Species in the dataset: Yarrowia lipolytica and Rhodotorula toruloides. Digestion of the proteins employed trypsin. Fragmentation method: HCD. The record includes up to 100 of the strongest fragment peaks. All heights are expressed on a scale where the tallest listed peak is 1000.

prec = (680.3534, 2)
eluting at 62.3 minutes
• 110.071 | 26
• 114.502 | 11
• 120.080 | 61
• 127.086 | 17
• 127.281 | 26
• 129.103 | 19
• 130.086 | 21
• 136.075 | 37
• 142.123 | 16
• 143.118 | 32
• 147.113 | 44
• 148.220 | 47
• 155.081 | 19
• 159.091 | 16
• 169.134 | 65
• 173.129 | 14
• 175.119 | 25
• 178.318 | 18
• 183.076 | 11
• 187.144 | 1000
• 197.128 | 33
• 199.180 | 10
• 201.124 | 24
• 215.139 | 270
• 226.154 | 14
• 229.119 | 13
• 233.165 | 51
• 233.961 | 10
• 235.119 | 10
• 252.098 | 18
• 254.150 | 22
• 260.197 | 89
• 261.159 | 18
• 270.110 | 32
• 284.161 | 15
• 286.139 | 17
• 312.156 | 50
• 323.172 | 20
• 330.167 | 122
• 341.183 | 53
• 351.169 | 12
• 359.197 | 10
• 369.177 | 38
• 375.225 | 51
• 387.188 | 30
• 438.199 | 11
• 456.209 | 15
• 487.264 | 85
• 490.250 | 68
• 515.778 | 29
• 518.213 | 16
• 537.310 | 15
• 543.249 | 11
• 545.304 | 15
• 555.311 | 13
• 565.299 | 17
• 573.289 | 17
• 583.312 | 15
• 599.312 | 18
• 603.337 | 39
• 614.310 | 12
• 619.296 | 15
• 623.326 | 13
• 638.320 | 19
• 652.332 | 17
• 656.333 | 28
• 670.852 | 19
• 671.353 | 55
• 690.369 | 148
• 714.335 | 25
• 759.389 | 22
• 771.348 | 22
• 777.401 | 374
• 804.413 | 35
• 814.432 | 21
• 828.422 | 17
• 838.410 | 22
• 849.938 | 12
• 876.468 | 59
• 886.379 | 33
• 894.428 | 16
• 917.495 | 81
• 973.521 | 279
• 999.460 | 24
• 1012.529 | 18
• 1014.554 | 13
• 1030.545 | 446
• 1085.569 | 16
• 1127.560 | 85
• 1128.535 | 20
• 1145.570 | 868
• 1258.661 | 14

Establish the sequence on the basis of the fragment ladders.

Given a precursor m/z of 680.3534 and a charge of 2+, the neutral mass equals 1358.692 Da.

y series, C-terminal end first, starting from the mass of water plus a proton (19.018):
y1 147.113: +128.095 = K
y2 260.197: +113.084 = L/I
y3 375.225: +115.028 = D
y4 490.250: +115.025 = D
y5 603.337: +113.087 = L/I
y6 690.369: +87.032 = S
y7 777.401: +87.032 = S
y8 876.468: +99.067 = V
y9 973.521: +97.053 = P
y10 1030.545: +57.024 = G
y11 1145.570: +115.025 = D
y12 1258.661: +113.091 = L/I
MH+ - last y ion: 101.04 = T

b ladder, starting at 1.007 for a proton, read from the N-terminus:
b2 215.139: +214.132 = tentatively L/I + T, order unknown
b3 330.167: +115.028 = D
b4 387.188: +57.021 = G
b6 583.312: +196.124 = tentatively P + V, order unknown

Answer: the peptide is TLDGPVSSIDDLK, with calculated mass 1358.693 Da. The ladders do not distinguish L from I.

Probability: 99%
Peak identities: 187.14: a2; 1145.57: y11; 1030.55: y10; 777.40: y7; 973.52: y9; 215.14: b2; 690.37: y6; 330.17: b3; 260.20: y2; 487.26: y9 2+; 1127.56: y11-H2O; 490.25: y4; 876.47: y8; 671.35: p-H2O 2+; 341.18: int(GPVS); 375.23: y3; 312.16: b3-H2O; 147.11: y1; 603.34: y5; 369.18: b4-H2O; 197.13: b2-H2O; 270.11: int(DGP); 387.19: b4; 515.78: y10 2+; 201.12: int(SI); 254.15: int(GPV); 759.39: y7-H2O; 130.09: y1-NH3; 1128.54: y11-NH3; 129.10: y1-H2O; 155.08: int(GP); 1012.53: y10-H2O; 127.09: int(GP-CO); 573.29: y11 2+; 286.14: int(LDG); 652.33: b7-H2O; 565.30: b6-H2O; 583.31: b6; 284.16: int(PVS); 1258.66: y12; 173.13: int(SI-CO); 555.31: a6; 229.12: int(LD)